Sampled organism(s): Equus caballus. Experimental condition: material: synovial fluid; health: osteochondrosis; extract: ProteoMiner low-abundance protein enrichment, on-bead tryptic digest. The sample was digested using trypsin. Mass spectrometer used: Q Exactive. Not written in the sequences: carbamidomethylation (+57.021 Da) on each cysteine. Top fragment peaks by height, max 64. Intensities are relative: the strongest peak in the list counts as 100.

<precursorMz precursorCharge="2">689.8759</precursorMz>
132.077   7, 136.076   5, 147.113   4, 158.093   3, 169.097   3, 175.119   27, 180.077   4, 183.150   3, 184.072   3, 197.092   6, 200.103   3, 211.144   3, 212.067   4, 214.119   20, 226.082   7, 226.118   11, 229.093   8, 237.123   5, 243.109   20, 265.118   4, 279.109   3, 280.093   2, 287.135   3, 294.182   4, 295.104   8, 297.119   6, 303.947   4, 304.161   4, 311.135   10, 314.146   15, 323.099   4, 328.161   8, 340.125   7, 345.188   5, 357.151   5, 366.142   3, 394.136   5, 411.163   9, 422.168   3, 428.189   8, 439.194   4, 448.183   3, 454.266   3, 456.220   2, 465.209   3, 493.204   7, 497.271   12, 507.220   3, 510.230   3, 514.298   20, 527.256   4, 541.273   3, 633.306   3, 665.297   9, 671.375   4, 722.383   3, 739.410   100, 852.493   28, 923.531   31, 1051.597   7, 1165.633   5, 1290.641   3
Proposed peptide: VNNQALPQPIER (confidence 0.99)
Mods: none
Monoisotopic mass: 1377.7365 Da
Explained intensity: 72%
Residues the ladder does not order: V1-N2, P7-Q8, P9-I10
Assignments: {"y1-NH3": 158.093, "y1": 175.119, "internal LP-CO": 183.150, "b2-NH3": 197.092, "internal QA": 200.103, "internal LP": 211.144, "b2": 214.119, "internal PQ": 226.118, "internal NN": 229.093, "internal NQ": 243.109, "y2-NH3": 287.135, "y2": 304.161, "b3-NH3": 311.135, "internal NQA": 314.146, "b3": 328.161, "internal NNQ": 357.151, "internal NNQA": 428.189, "b4-NH3": 439.194, "b4": 456.220, "y4-NH3": 497.271, "b5-NH3": 510.230, "y4": 514.298, "b5": 527.256, "y6-NH3": 722.383, "y6": 739.410, "y7": 852.493, "y8": 923.531, "y9": 1051.597, "y10": 1165.633}